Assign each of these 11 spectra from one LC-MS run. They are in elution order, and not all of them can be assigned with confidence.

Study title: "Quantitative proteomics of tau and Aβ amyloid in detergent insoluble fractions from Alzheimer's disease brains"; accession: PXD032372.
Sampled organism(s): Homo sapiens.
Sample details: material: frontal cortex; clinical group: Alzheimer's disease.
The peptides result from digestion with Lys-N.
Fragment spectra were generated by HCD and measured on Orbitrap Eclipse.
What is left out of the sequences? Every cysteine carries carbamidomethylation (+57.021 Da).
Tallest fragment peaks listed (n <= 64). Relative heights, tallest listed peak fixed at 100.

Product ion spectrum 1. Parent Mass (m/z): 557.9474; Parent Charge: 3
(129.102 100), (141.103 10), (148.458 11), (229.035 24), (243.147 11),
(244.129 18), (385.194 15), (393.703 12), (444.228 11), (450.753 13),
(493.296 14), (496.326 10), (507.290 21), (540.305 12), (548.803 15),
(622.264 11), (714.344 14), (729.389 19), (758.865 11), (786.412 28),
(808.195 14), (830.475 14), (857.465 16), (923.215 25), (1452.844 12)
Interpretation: KEAEGGAATAGPSREQL
P(correct): 0.90
Other contenders: none close
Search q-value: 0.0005
Precursor neutral mass: 1670.820 Da
Labelled peaks: {"786.412": "y(7)", "729.389": "y(6)", "244.129": "AAT internal", "385.194": "y(7)-NH3++", "714.344": "b(8)", "393.703": "y(7)++"}

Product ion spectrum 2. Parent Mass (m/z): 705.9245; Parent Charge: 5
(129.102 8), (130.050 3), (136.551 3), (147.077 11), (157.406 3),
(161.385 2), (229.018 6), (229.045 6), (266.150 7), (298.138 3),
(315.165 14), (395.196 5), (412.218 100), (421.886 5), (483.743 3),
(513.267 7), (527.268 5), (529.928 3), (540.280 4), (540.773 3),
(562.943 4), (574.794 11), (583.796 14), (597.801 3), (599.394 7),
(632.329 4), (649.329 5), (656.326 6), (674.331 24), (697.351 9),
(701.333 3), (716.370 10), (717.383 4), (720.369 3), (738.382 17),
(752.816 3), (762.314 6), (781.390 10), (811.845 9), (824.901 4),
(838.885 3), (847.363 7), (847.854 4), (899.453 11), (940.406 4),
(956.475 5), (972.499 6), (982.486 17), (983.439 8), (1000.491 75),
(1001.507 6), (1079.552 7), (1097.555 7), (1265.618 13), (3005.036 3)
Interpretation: KREQSHAEISPPAESGQAVEECKEEGEEKQE
P(correct): 0.90
Other contenders: none close
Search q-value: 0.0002
Precursor neutral mass: 3524.586 Da
Labelled peaks: {"583.796": "b(10)++", "574.794": "b(10)-H2O++", "716.370": "b(13)++", "811.845": "y(13)++", "983.439": "y(17)++", "847.363": "y(14)++", "1079.552": "b(9)", "762.314": "y(12)++", "421.886": "b(11)+++", "632.329": "b(11)++", "540.280": "b(9)++", "483.743": "b(8)++", "130.050": "y(1)-H2O"}
Apparently also in the isolation window: KELSSEPQTPPAQ/2 at m/z 706.36, with y(1) 147.077, y(3) 315.165, y(4) 412.218, y(5) 513.267, b(6) 674.331, y(7) 738.382, b(9) 1000.491

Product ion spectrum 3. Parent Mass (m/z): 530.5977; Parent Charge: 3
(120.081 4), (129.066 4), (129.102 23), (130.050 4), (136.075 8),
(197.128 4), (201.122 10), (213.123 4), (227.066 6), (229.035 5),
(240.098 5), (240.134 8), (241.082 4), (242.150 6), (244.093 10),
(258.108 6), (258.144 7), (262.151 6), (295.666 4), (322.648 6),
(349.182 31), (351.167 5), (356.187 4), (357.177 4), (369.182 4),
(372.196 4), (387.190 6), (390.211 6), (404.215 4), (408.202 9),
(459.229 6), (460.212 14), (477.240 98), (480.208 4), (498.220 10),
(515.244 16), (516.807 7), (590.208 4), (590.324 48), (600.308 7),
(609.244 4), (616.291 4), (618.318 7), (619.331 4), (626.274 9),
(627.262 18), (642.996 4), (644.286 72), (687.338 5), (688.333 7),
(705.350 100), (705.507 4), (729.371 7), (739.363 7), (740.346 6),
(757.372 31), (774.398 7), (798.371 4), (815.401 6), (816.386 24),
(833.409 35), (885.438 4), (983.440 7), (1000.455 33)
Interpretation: KEEQELQDIQSRS
P(correct): 0.99
Other contenders: none close
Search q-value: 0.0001
Precursor neutral mass: 1588.771 Da
Labelled peaks: {"705.350": "y(6)", "477.240": "y(4)", "644.286": "b(5)", "590.324": "y(5)", "833.409": "y(7)", "1000.455": "b(8)", "757.372": "b(6)", "349.182": "y(3)", "816.386": "y(7)-NH3", "627.262": "b(5)-NH3", "515.244": "b(4)", "460.212": "y(4)-NH3", "498.220": "b(4)-NH3", "244.093": "QD internal", "408.202": "y(7)-H2O++", "626.274": "b(5)-H2O", "240.134": "b(2)-H2O", "739.363": "b(6)-H2O", "729.371": "a(6)", "258.144": "b(2)", "262.151": "y(2)", "740.346": "b(6)-NH3", "459.229": "y(4)-H2O", "322.648": "b(5)++", "242.150": "LQ internal", "815.401": "y(7)-H2O", "258.108": "EQ internal", "387.190": "b(3)", "687.338": "y(6)-H2O", "240.098": "EQ-H2O internal", "357.177": "LQD internal", "295.666": "y(5)++", "616.291": "a(5)", "372.196": "QSR internal"}

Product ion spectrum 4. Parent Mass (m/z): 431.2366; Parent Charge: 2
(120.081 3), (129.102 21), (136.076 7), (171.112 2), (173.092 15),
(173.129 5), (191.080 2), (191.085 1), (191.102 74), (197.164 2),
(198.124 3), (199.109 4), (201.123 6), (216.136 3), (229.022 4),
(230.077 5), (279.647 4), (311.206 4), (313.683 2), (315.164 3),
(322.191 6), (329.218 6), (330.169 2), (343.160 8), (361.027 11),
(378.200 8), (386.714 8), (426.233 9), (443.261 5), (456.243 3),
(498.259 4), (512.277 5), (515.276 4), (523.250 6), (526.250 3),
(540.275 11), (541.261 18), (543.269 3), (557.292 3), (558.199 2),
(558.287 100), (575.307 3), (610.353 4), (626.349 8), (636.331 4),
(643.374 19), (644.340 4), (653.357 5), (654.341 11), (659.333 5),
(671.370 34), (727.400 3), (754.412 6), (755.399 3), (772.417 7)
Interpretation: KSLNDITA
P(correct): 0.99
Other contenders: none close
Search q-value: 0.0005
Precursor neutral mass: 860.459 Da
Labelled peaks: {"558.287": "b(5)", "191.102": "y(2)", "671.370": "b(6)", "643.374": "a(6)", "541.261": "b(5)-NH3", "173.092": "y(2)-H2O", "654.341": "b(6)-NH3", "540.275": "b(5)-H2O", "426.233": "b(4)-NH3", "343.160": "LND internal", "386.714": "b(7)++", "378.200": "b(7)-NH3++", "772.417": "b(7)", "201.123": "SL internal", "329.218": "b(3)", "754.412": "b(7)-H2O", "653.357": "b(6)-H2O", "443.261": "b(4)", "173.129": "SL-CO internal", "230.077": "ND internal", "279.647": "b(5)++", "199.109": "b(2)-NH3", "311.206": "b(3)-H2O", "456.243": "LNDI internal", "315.164": "SLN internal", "216.136": "b(2)", "198.124": "b(2)-H2O"}

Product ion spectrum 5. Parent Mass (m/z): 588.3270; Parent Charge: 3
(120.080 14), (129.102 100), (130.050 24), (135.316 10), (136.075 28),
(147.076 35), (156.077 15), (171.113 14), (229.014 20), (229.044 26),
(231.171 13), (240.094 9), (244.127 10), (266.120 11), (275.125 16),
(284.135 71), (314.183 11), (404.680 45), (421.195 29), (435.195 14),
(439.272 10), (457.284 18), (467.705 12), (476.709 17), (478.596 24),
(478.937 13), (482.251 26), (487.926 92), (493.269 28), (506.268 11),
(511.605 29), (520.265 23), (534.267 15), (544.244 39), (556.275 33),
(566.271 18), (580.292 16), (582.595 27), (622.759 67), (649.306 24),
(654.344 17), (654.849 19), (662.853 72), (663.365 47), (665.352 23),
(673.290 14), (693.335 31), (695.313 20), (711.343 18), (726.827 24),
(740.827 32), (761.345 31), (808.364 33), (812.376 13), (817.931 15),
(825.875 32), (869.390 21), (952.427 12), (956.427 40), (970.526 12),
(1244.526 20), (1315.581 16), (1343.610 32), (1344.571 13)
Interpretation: KKAEVEGKDLPEHAVL
P(correct): 0.90
Other contenders: none close
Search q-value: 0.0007
Precursor neutral mass: 1761.959 Da
Labelled peaks: {"129.102": "b(2)++", "662.853": "b(12)++", "493.269": "b(9)++", "665.352": "y(6)", "654.849": "b(12)-NH3++ 13C", "457.284": "b(4)", "654.344": "b(12)-NH3++", "817.931": "y(15)++", "231.171": "y(2)", "439.272": "y(4)"}

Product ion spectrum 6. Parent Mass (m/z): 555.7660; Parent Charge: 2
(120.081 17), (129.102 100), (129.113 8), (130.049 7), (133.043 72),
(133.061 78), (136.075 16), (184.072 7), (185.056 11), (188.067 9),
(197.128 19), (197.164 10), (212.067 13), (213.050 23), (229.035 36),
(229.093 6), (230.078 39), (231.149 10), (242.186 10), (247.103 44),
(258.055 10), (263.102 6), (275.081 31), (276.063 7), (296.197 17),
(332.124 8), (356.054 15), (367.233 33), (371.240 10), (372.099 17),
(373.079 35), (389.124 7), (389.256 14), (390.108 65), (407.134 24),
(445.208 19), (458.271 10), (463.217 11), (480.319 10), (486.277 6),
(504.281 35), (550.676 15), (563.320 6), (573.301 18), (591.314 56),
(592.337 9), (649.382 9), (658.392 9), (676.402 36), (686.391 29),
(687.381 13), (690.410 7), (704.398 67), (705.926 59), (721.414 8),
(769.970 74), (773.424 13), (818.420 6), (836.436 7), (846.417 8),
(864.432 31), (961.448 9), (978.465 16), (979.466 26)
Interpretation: KLFDSICNN
P(correct): 0.99
Other contenders: none close
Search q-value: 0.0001
Precursor neutral mass: 1109.517 Da
Labelled peaks: {"133.061": "y(1)", "133.043": "Imm-C(cam)", "704.398": "b(6)", "390.108": "y(3)-NH3", "591.314": "b(5)", "247.103": "y(2)", "230.078": "y(2)-NH3", "676.402": "a(6)", "504.281": "b(4)", "864.432": "b(7)", "275.081": "CN internal", "686.391": "b(6)-H2O", "407.134": "y(3)", "573.301": "b(5)-H2O", "120.081": "Imm-F", "978.465": "b(8)", "389.256": "b(3)", "463.217": "LFDS internal", "242.186": "b(2)", "371.240": "b(3)-H2O", "961.448": "b(8)-NH3", "846.417": "b(7)-H2O", "836.436": "a(7)", "389.124": "y(3)-H2O", "229.093": "y(2)-H2O", "263.102": "FD internal", "563.320": "a(5)"}

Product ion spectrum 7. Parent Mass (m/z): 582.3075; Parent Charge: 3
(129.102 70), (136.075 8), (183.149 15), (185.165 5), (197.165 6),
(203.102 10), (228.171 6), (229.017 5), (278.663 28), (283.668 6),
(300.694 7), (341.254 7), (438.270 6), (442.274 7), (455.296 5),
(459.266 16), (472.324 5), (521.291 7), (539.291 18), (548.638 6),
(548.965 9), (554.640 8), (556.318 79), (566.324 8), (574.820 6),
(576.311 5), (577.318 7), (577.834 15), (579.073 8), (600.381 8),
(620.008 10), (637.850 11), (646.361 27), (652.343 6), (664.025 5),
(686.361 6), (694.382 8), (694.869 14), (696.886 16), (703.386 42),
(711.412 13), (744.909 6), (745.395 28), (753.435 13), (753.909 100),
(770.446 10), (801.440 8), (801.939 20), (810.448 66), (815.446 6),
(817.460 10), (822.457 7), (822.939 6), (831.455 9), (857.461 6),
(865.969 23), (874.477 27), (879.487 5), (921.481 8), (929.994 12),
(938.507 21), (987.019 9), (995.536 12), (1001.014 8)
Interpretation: KVSVNERVM[Oxidation]PICLPS
P(correct): 0.60
Other contenders: something unlisted (0.40)
Precursor neutral mass: 1743.901 Da
Labelled peaks: {"203.102": "y(2)", "686.361": "y(6)", "228.171": "b(2)", "576.311": "precursor-H2O+++"}

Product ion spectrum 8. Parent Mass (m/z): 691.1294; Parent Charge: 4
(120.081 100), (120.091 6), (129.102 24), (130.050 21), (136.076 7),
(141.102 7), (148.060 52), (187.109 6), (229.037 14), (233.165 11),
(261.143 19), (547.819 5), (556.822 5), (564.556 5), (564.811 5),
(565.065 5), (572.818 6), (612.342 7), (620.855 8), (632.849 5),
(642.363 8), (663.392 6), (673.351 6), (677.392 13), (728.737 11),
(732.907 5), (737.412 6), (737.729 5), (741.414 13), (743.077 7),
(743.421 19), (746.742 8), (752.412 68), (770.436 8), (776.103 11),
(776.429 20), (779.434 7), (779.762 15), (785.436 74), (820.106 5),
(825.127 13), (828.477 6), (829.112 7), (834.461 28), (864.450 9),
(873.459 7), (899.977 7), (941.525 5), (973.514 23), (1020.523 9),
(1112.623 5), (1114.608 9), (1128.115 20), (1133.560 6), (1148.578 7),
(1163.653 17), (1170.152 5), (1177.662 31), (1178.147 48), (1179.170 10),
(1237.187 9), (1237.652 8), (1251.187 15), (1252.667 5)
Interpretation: KIIRTNEKEQLQGLNDRFAVFIE
P(correct): 0.90
Other contenders: none close
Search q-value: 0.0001
Precursor neutral mass: 2760.488 Da
Labelled peaks: {"120.081": "Imm-F", "785.436": "b(20)+++", "752.412": "b(19)+++", "148.060": "y(1)", "1177.662": "b(20)++", "834.461": "b(21)+++", "130.050": "y(1)-H2O", "1128.115": "b(19)++", "261.143": "y(2)", "1251.187": "b(21)++", "677.392": "b(11)++", "741.414": "b(12)++", "728.737": "b(18)+++", "864.450": "y(7)-NH3", "620.855": "b(10)++", "612.342": "b(10)-NH3++", "1112.623": "b(9)", "556.822": "b(9)++", "547.819": "b(9)-H2O++", "732.907": "b(12)-NH3++"}

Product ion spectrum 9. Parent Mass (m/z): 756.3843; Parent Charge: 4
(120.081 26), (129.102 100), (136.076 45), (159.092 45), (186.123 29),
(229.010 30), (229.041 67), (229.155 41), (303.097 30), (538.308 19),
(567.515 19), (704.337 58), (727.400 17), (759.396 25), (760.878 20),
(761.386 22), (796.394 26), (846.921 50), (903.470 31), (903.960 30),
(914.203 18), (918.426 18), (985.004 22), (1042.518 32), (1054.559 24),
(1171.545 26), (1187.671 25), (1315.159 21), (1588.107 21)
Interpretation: KAPVDDVTLDYLTALHVAAHCGHYRVT
P(correct): 0.90
Other contenders: none close
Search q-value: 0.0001
Precursor neutral mass: 3021.508 Da
Labelled peaks: {"704.337": "y(12)++", "846.921": "y(15)++", "136.076": "Imm-Y", "1042.518": "y(18)++", "903.470": "y(16)++", "1171.545": "y(10)", "796.394": "y(14)++", "1054.559": "b(10)", "985.004": "y(17)++", "761.386": "y(13)++ 13C", "760.878": "y(13)++", "538.308": "y(4)"}

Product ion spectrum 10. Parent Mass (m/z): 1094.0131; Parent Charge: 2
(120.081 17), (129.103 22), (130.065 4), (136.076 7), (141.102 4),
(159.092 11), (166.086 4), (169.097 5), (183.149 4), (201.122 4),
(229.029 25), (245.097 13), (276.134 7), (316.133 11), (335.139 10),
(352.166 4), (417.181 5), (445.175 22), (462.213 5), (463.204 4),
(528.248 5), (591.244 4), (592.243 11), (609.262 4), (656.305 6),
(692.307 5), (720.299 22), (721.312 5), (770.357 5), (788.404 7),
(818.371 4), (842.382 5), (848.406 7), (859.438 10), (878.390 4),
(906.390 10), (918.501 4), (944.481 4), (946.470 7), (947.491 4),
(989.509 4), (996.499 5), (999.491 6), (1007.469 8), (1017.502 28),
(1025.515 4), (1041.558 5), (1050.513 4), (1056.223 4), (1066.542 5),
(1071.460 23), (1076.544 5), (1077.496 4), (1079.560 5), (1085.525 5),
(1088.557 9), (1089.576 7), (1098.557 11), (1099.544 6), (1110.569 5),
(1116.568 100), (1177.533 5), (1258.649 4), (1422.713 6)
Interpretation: KGILSCEASAVPM[Oxidation]AEFQWF
P(correct): 0.90
Other contenders: none close
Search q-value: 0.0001
Precursor neutral mass: 2186.012 Da
Labelled peaks: {"1116.568": "b(11)", "1017.502": "b(10)", "1071.460": "y(8)", "445.175": "PM[Oxidation]AE internal", "720.299": "PM[Oxidation]AEFQ internal", "120.081": "Imm-F", "245.097": "PM[Oxidation] internal", "592.243": "PM[Oxidation]AEF internal", "316.133": "PM[Oxidation]A internal", "159.092": "Imm-W", "1098.557": "b(11)-H2O", "859.438": "b(8)", "788.404": "b(7)", "276.134": "FQ internal", "946.470": "b(9)", "999.491": "b(10)-H2O", "1099.544": "b(11)-NH3", "169.097": "b(2)-NH3", "462.213": "y(3)-H2O", "352.166": "y(2)", "989.509": "a(10)", "463.204": "y(3)-NH3", "166.086": "y(1)", "201.122": "LS internal"}

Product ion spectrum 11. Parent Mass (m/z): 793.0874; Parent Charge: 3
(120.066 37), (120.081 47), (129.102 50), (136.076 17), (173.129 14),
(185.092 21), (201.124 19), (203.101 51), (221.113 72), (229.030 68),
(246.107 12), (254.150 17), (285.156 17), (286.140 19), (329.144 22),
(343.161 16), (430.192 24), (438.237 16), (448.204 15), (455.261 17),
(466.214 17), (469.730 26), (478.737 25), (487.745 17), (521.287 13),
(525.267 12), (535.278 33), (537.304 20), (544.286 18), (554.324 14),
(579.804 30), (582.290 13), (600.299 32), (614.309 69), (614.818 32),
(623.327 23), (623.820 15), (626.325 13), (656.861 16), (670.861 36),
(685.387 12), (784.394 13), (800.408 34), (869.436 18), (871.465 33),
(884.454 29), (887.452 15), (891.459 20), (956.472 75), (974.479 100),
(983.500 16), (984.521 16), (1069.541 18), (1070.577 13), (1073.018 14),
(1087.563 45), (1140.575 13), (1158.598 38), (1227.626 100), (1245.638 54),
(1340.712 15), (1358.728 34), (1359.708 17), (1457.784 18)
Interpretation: KALGSDLDSSLASLVGNLGISGTTT
P(correct): 0.99
Other contenders: none close
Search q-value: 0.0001
Precursor neutral mass: 2376.240 Da
Labelled peaks: {"1227.626": "b(13)-H2O", "974.479": "b(10)", "956.472": "b(10)-H2O", "221.113": "y(2)", "614.309": "b(13)-H2O++", "1245.638": "b(13)", "203.101": "y(2)-H2O", "1087.563": "b(11)", "1158.598": "b(12)", "120.066": "y(1)", "670.861": "b(14)-H2O++", "1358.728": "b(14)", "800.408": "b(8)", "535.278": "b(11)-H2O++", "871.465": "b(18)++", "579.804": "b(12)++", "478.737": "b(10)-H2O++", "623.327": "b(13)++", "891.459": "b(19)-NH3++", "201.124": "SL internal", "869.436": "b(9)-H2O", "1457.784": "b(15)", "544.286": "b(11)++", "1069.541": "b(11)-H2O", "466.214": "y(5)", "487.745": "b(10)++", "285.156": "GNL internal", "448.204": "y(5)-H2O", "1340.712": "b(14)-H2O", "887.452": "b(9)", "173.129": "SL-CO internal", "1140.575": "b(12)-H2O", "685.387": "b(7)", "246.107": "SGT internal"}